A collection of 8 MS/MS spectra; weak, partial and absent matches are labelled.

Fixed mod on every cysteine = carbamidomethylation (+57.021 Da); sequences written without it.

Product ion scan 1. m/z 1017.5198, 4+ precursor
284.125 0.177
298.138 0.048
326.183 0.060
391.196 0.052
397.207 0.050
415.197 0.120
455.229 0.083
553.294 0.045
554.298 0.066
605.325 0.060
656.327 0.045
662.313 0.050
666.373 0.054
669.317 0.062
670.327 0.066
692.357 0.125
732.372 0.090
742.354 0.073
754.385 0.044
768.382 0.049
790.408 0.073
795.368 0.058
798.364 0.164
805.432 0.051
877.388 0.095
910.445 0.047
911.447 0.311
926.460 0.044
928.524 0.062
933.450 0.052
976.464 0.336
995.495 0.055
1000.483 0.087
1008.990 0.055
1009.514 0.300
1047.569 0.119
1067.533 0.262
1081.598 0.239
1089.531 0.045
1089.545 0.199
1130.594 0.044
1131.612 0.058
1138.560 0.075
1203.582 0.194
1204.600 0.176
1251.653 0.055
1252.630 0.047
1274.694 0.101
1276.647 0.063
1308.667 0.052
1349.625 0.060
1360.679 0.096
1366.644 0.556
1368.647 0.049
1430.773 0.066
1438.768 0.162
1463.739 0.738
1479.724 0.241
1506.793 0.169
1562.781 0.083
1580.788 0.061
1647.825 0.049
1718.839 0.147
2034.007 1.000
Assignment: FMGINDQAVINYLVSAYYSAAVLVPDALGVLEDVEIGH via the M+1 peak [90%]
Mods: none
Precursor neutral mass: 4066.050 Da (M+1 peak)
Order taken from the database: F1-A8, V14-L23, P25-D26, A27-L28, G29-V30, I36-H38
Peak annotations: int(PDA) 284.125; y3 326.183; int(INY) 391.196; int(PDAL) 397.207; y4 455.229; int(PDALGV) 553.294; y5 554.298; y6 669.317; y6 13C 670.327; y14++ 732.372; y7 798.364; b8 877.388; y8 911.447; b9 976.464; y10 1067.533; b10 1089.545; b11 1203.582; b11 13C 1204.600; y12 1251.653; b12-NH3 1349.625; b12 1366.644; y14 1463.739; b13 1479.724; y15 1562.781; b15-H2O 1647.825; b16-H2O 1718.839

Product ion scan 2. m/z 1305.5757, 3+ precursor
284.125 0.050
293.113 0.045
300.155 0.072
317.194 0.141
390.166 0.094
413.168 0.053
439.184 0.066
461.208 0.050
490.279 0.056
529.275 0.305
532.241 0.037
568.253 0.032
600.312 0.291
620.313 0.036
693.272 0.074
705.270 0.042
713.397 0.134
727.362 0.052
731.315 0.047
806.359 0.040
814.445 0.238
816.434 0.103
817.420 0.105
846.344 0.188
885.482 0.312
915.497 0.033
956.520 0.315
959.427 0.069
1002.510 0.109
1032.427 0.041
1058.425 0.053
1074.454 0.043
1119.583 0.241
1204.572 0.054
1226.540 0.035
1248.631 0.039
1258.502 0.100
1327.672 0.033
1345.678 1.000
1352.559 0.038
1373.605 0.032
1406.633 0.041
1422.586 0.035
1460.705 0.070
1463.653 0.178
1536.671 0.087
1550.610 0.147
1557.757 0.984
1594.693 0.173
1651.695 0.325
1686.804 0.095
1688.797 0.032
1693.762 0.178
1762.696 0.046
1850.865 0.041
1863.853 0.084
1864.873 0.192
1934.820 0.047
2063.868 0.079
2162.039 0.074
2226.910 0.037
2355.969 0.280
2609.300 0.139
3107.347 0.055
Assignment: LADYDDLPEGHFYDPDAEYEPDPEYAATLAPDAAR via the M+2 peak [99%]
Mods: none
Precursor neutral mass: 3913.705 Da (M+2 peak)
Order taken from the database: L1-D3, Y4-D6, P8-H11, P15-A17, P31-D32, A33-R35
Peak annotations: int(PEG) 284.125; int(EY) 293.113; b3 300.155; y3 317.194; int(YEP) 390.166; int(PDAE) 413.168; int(EPDP) 439.184; int(PEYA) 461.208; y5 529.275; int(PEYAA) 532.241; int(PEGHF) 568.253; y6 600.312; b6 693.272; int(PDAEYE) 705.270; y7 713.397; int(PEGHFY) 731.315; b7 806.359; y8 814.445; y9 885.482; y10 956.520; y11 1119.583; b11 1226.540; y12 1248.631; y13-H2O 1327.672; y13 1345.678; b12 1373.605; y14 1460.705; b13 1536.671; y15 1557.757; b14 1651.695; y16 1686.804; b17 1934.820; b18 2063.868; b19 2226.910; b20 2355.969; y28 3107.347

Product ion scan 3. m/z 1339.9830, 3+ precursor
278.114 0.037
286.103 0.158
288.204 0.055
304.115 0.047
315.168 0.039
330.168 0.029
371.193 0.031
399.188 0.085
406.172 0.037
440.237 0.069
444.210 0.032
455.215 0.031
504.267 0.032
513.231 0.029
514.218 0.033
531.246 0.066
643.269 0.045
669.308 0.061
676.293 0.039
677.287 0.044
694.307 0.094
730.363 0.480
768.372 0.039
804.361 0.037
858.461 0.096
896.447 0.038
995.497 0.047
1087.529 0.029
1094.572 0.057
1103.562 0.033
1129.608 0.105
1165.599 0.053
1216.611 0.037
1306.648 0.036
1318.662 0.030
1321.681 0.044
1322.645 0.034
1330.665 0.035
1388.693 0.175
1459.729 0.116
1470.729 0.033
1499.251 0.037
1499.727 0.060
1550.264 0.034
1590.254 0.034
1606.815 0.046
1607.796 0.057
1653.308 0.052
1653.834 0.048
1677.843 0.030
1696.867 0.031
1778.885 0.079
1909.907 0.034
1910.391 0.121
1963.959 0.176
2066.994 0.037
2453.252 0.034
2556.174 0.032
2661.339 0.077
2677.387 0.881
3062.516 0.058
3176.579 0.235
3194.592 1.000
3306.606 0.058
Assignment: DTSINYQPTGSGAGITTFLQ[+0.9840]GQTAFAGSDSALKPEEVEK via the M+1 peak [65%]; or DTSINYQPTGSGAGITTFLQGQTAFAGSDSALKPEEVEK via the M+2 peak [15%]; or DTSINYQPTGSGAGITTFLQGQ[+0.9840]TAFAGSDSALKPEEVEK via the M+1 peak [5%]
A deamidated peptide is hard to tell from a heavier isotope of the unmodified one.
Precursor neutral mass: 4016.927 Da (M+1 peak)
Peak annotations for the first candidate: b3-H2O 286.103; b3 304.115; int(SIN) 315.168; b4-H2O 399.188; int(NYQ) 406.172; int(PEEV) 455.215; y4 504.267; b5-H2O 513.231; b5-NH3 514.218; b5 531.246; b6-H2O 676.293; b6-NH3 677.287; b6 694.307; y6 730.363; b7-H2O 804.361; y7 858.461; y21++ 1103.562; y10 1129.608; y13 1388.693; y14 1459.729; y29++ 1470.729; y30++ 1499.251; y15 1606.815; y15 13C 1607.796; y33-H2O++ 1653.308; y33-H2O++ 13C 1653.834; y16 1677.843; y17 1778.885; y19 1963.959; y33-NH3 3306.606

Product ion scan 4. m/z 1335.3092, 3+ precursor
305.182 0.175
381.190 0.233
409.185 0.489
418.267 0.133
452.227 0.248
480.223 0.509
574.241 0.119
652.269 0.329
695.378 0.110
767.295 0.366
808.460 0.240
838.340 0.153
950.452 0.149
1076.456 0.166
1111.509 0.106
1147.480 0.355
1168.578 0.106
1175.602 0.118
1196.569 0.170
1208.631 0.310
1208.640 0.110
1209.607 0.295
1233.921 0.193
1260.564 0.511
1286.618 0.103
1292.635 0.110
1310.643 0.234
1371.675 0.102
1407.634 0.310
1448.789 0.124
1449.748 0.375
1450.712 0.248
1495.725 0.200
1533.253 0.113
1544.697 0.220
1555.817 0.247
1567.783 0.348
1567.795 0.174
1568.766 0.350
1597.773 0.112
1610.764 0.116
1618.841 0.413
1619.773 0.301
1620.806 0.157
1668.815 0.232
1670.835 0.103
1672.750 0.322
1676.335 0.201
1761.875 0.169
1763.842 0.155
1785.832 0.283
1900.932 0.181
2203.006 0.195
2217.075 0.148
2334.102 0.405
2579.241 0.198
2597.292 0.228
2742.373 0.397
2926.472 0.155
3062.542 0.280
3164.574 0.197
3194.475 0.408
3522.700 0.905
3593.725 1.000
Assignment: AAEHAGDDATHAIFHQLNSSFITPFDREDIYNLASK via the M+2 peak [99%]
Mods: none
Precursor neutral mass: 4002.906 Da (M+2 peak)
Order taken from the database: A1-H4, G6-D7, T10-H11, S19-I22, P24-D26, R27-D29, Y31-N32, A34-K36
Peak annotations: y3 305.182; a4 381.190; b4 409.185; y4 418.267; a5 452.227; b5 480.223; b12++ 574.241; b7 652.269; y6 695.378; b8 767.295; y7 808.460; b9 838.340; b18++ 950.452; b11 1076.456; b12 1147.480; y10 1208.631; b13 1260.564; y23++ 1371.675; b14 1407.634; b15 1544.697; y13 1567.783; y13 13C 1568.766; y14 1668.815; b16 1672.750; y31++ 1761.875; b17 1785.832; b21-H2O 2203.006; y19 2217.075; b22 2334.102; y23 2742.373; y25 2926.472; y27 3164.574; b29 3194.475; y31 3522.700; y32 3593.725

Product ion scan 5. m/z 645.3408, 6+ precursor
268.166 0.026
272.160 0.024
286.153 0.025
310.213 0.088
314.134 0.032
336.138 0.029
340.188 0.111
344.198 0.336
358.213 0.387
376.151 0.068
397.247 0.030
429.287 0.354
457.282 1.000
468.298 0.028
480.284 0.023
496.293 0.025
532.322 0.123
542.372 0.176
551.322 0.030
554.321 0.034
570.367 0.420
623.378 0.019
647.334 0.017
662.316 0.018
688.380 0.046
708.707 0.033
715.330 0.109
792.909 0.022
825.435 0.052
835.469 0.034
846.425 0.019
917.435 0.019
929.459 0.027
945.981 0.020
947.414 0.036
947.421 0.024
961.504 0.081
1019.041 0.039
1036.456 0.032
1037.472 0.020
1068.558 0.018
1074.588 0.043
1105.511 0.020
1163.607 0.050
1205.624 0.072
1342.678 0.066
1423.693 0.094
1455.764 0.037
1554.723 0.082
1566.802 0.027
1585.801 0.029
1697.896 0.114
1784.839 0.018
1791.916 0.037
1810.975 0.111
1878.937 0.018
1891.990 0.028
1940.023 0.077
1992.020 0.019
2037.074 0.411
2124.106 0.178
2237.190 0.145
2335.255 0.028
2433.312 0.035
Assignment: TLPELPYDYSALAPVISPEIIELHHDKHHAAYVK [98%]
Mods: none
Precursor neutral mass: 3866.001 Da
Order taken from the database: T1-L5, P6-D8, Y9-A13, P14-V15, D26-K27, A31-K34
Peak annotations: int(APV) 268.166; int(SAL) 272.160; int(PVI) 310.213; int(SPE) 314.134; int(LPE) 340.188; int(PYD) 376.151; int(PVIS) 397.247; y4 480.284; y5 551.322; b5 554.321; y6 688.380; y18+++ 708.707; int(PELPYD) 715.330; y13++ 792.909; y7 825.435; b8 929.459; y16-H2O++ 961.504; y17++ 1019.041; y9 1068.558; y10 1205.624; y11 1342.678; y12 1455.764; y13-H2O 1566.802; y14 1697.896; y15 1810.975; y16 1940.023; y17 2037.074; y18 2124.106; y19 2237.190; y21 2433.312

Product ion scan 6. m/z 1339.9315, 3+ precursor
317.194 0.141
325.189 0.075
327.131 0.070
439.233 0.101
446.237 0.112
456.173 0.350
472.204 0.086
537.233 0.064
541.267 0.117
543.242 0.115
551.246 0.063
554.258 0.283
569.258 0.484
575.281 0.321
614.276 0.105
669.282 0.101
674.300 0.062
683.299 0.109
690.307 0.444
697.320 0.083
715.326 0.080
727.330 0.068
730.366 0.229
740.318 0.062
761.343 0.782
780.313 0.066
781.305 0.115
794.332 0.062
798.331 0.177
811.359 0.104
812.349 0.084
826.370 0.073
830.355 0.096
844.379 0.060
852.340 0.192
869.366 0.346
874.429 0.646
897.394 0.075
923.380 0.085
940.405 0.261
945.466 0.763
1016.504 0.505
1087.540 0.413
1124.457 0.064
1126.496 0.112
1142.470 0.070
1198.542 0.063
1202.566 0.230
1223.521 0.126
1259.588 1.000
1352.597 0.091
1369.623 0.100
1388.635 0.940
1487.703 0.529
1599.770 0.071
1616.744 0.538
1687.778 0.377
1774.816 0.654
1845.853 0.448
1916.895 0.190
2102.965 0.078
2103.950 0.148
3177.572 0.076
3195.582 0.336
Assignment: LAGMGLALKDSPPGFDPTAAADAFGADDDADAGFVETEQ[+0.9840]Y [45%]; or LAGMGLALKDSPPGFDPTAAADAFGADDDADAGFVETEQY via the M+1 peak [15%]
A deamidated peptide is hard to tell from a heavier isotope of the unmodified one.
Precursor neutral mass: 4016.773 Da
Peak annotations for the first candidate: y10-NH3 1142.470; b31++ 1487.703; b34-NH3++ 1616.744; b38-NH3++ 1845.853

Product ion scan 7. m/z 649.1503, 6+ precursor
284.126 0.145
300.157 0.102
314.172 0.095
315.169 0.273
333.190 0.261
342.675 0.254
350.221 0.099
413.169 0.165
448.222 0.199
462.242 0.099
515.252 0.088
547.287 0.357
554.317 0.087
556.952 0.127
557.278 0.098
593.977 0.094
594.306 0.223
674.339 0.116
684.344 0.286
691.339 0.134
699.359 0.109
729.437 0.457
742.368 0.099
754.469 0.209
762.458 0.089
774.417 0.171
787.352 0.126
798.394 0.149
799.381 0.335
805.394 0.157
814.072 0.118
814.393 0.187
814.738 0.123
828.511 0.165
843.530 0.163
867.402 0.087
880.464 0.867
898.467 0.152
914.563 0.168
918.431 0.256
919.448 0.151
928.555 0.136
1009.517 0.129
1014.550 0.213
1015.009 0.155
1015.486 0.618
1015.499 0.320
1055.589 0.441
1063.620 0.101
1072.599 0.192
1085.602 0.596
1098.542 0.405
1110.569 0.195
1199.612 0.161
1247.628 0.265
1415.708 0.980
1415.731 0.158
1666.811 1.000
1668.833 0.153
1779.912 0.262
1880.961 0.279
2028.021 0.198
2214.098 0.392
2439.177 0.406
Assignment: NSLFQTMLTLDNAPEGEFTLGGHPAHTEPVHVDASR via the M+1 peak [98%]
Mods: none
Precursor neutral mass: 3888.858 Da (M+1 peak)
Order taken from the database: N1-L3, Q5-T6, M7-A13, P14-E15, G16-E17, G22-H23, P24-A25, P29-V30, A34-R36
Peak annotations: int(PEG) 284.126; b3 315.169; y3 333.190; y6++ 342.675; int(PEGE) 413.169; y4 448.222; b4 462.242; y5 547.287; y17+++ 593.977; y17+++ 13C 594.306; b6-NH3 674.339; y6 684.344; b6 691.339; y13-H2O++ 699.359; y15++ 805.394; y23+++ 814.072; y23+++ 13C 814.393; y23+++ 13C2 814.738; y8 880.464; b8-NH3 918.431; b8-NH3 13C 919.448; y9 1009.517; y21-H2O++ 1098.542; y10 1110.569; y11 1247.628; y13 1415.708; y16 1666.811; y17 1779.912; y18 1880.961; y19 2028.021; y21 2214.098

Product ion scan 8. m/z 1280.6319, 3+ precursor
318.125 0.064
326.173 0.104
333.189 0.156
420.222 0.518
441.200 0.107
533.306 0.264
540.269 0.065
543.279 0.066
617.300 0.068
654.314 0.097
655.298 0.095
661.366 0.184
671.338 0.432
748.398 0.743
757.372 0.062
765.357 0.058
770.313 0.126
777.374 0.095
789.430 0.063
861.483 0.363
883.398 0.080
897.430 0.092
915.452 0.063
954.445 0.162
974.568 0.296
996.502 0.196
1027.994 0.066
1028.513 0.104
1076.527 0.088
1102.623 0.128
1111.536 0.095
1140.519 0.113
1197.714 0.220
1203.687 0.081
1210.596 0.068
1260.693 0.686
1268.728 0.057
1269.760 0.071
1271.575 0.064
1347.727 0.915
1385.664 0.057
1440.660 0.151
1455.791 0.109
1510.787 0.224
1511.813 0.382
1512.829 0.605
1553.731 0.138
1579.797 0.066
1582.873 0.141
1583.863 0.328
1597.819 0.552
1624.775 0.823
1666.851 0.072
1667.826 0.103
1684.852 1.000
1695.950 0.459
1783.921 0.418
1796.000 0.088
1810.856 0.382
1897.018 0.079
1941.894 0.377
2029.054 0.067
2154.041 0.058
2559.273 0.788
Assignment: DKGELQPEVDVDDLAWMLVSSYSGTQLLSQISTGR via the M+2 peak [99%]
Mods: none
Precursor neutral mass: 3838.874 Da (M+2 peak)
Order taken from the database: D1-L5, P7-E8, G24-T25, T33-R35
Peak annotations: int(WM) 318.125; int(PEV) 326.173; y3 333.189; y4 420.222; int(PEVD) 441.200; y5 533.306; int(PEVDV) 540.269; b5 543.279; b6-NH3 654.314; int(PEVDVD) 655.298; y6 661.366; b6 671.338; y7 748.398; b14++ 777.374; y8 861.483; b8 897.430; y9 974.568; b9 996.502; b18++ 1027.994; b18++ 13C 1028.513; y10 1102.623; b10 1111.536; b11 1210.596; y12 1260.693; y13 1347.727; b13 1440.660; y14 1510.787; y14 13C 1511.813; y14 13C2 1512.829; b14 1553.731; y15-H2O 1579.797; y15 1597.819; b15 1624.775; y16-H2O 1666.851; y16-NH3 1667.826; y16 1684.852; y17 1783.921; b16 1810.856; y18 1897.018; b17 1941.894; b19 2154.041

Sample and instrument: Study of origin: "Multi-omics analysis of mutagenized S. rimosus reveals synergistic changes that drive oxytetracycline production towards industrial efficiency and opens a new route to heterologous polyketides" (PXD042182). This sample is of Streptomyces rimosus subsp. rimosus origin. The digestion used trypsin. Source instrument: Q Exactive HF. Charge deconvolution was applied to those fragments whose charge was readable.